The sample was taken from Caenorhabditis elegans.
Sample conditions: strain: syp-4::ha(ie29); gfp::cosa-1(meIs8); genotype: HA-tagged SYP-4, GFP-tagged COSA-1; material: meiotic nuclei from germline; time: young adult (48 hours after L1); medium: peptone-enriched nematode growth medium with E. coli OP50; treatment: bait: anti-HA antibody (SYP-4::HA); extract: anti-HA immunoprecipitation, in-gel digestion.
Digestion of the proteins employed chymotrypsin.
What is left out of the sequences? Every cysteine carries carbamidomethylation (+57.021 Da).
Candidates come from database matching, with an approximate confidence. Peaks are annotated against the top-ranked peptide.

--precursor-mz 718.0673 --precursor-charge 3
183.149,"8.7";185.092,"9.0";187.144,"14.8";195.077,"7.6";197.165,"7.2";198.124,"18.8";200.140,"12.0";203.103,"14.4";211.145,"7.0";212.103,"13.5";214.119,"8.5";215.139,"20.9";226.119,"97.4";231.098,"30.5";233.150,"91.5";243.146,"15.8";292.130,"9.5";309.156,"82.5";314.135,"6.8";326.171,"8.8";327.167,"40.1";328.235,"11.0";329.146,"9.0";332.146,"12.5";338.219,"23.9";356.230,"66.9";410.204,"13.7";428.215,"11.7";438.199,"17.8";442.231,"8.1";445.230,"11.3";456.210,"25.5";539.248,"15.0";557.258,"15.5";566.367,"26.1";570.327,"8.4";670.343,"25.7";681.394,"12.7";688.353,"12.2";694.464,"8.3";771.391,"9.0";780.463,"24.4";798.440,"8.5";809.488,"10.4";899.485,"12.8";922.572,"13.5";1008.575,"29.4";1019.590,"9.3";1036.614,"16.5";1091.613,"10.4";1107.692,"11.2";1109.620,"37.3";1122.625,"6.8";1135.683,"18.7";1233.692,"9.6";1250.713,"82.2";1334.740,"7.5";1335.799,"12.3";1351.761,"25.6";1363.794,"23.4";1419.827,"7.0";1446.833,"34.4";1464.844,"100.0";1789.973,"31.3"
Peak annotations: 183.149 is int(IP-CO), 203.103 is int(TE-CO), 211.145 is int(IP), 214.119 is int(NV), 215.139 is y_2-H2O, 226.119 is b_2-NH3, 231.098 is int(TE), 233.150 is y_2, 243.146 is b_2, 309.156 is int(TPQ-H2O), 314.135 is int(TET-H2O), 327.167 is int(TPQ), 328.235 is a_3, 329.146 is int(NVD), 332.146 is int(TET), 338.219 is b_3-H2O, 356.230 is b_3, 428.215 is int(TPQT), 442.231 is int(DLNV), 445.230 is y_4-H2O, 456.210 is int(PQTE), 557.258 is int(PQTET), 566.367 is b_5, 670.343 is y_6-H2O, 681.394 is int(PIKDLN), 688.353 is y_6, 694.464 is b_6, 771.391 is y_7-H2O, 809.488 is b_7, 922.572 is b_8, 1019.590 is b_9-NH3, 1036.614 is b_9, 1107.692 is a_10, 1135.683 is b_10, 1233.692 is b_11-NH3, 1250.713 is b_11, 1335.799 is a_12, 1363.794 is b_12, 1446.833 is b_13-H2O, 1464.844 is b_13
Possible peptides:
1. KNIPIKDLNVDITPQTETL	0.99
Modified residues: none; Formula: C95H162N24O32; Calculated mass: 2151.1787 Da; Mass error: +0.6 ppm; Intensity explained: 75%; Cleavages seen: 12 of 18; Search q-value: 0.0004; Protein: Electron transfer flavoprotein subunit beta (etfb-1, Q9TXI4); Protein positions: 205-223; Neutral mass: 2151.180 Da